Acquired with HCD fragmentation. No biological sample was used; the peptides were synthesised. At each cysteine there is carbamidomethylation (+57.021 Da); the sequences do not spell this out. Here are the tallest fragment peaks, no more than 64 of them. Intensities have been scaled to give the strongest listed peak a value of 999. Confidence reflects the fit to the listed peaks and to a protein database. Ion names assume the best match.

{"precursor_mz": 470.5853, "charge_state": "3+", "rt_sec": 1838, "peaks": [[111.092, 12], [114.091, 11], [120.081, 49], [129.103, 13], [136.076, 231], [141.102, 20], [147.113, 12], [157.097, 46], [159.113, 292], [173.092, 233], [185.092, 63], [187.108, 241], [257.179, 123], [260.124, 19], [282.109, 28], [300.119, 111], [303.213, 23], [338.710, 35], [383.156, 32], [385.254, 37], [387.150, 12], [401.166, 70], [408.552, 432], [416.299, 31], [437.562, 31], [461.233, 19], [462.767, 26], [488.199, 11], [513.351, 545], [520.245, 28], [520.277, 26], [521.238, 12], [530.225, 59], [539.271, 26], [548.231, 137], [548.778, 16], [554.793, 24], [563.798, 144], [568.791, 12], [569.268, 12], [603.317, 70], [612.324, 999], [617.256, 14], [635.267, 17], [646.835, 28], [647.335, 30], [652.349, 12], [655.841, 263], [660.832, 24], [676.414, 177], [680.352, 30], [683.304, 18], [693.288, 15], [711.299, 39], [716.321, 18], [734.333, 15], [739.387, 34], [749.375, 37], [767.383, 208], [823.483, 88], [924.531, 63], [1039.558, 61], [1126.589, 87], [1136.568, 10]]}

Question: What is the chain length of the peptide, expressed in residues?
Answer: 12 amino acid residues.

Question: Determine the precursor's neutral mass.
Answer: First m/z − 1.00728, then × 3: 1408.734 Da.

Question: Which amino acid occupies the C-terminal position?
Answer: K = lysine.

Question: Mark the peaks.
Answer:
Imm-F	120.081
y1-H2O	129.103
Imm-Y	136.076
y1	147.113
internal-SP-CO	157.097
a2	159.113
internal-SP	185.092
b2	187.108
y4++	257.179
internal-PSD-H2O	282.109
internal-PSD	300.119
y2	303.213
y5++	338.710
internal-SPSD	387.150
internal-PSDT	401.166
y10+++	408.552
y3	416.299
y11+++	437.562
y7++	462.767
y4	513.351
y8++	520.277
y9-H2O++	554.793
y9++	563.798
y10-H2O++	603.317
y10++	612.324
y11-H2O++	646.835
y11-H2O++ M+1	647.335
y11++	655.841
y5	676.414
internal-PSDTFY	711.299
b7-H2O	716.321
b7	734.333
y6	823.483
y7	924.531
y8	1039.558
y9	1126.589

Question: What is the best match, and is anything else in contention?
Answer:
- VSPSDTFYPIRK	high, 99%